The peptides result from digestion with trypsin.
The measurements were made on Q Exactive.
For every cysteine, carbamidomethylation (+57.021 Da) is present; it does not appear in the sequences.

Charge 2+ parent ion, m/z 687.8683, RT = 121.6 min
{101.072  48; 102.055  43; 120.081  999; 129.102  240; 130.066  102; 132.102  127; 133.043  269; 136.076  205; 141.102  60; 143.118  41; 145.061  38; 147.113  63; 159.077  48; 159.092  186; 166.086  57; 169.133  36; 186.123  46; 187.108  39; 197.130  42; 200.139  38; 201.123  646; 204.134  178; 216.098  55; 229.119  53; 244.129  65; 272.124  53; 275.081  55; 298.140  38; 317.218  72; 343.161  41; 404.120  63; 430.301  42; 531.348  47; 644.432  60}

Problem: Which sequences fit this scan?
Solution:
  DICNEVLTLLGK (firm)

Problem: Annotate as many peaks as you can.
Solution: imm. E 102.055 | y1-18 129.102 | imm. C(cam) 133.043 | y1 147.113 | y2-18 186.123 | y2-17 187.108 | a2 201.123 | y2 204.134 | b2 229.119 | y3 317.218 | int(NEV) 343.161 | int(CNE) 404.120 | y4 430.301 | y5 531.348 | y6 644.432